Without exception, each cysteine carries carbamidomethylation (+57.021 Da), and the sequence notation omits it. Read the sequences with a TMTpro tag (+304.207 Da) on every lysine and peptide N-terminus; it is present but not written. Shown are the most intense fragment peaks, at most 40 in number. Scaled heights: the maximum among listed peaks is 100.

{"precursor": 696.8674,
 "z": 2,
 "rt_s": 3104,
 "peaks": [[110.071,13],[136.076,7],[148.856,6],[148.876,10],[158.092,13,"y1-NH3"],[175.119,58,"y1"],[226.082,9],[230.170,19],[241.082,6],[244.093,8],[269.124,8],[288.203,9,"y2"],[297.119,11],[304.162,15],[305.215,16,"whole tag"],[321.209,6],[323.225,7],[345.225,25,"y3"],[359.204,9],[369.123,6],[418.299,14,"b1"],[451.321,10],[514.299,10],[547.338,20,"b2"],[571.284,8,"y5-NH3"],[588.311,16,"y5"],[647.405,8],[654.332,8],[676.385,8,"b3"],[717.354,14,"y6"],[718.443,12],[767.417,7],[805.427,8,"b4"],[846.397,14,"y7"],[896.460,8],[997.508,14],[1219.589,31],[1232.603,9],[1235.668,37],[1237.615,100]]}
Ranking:
  LEEENEGLR, 99%
Elemental formula: C52[13C]7H98N14[15N]2O22; Intensity explained: 36%; Protein: Microtubule cross-linking factor 2 (Mtcl2, E1U8D0); Position in protein: 325-333; Protein's organism: Mus musculus; Measured neutral mass: 1391.720 Da

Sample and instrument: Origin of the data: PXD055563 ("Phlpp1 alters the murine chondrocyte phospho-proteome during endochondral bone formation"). The sample was prepared from Mus musculus. The sample: material: chondrocytes; extract: total protein (unenriched); fraction: 07. Enzymatic digestion was performed using trypsin. These spectra were measured on Orbitrap Fusion Lumos.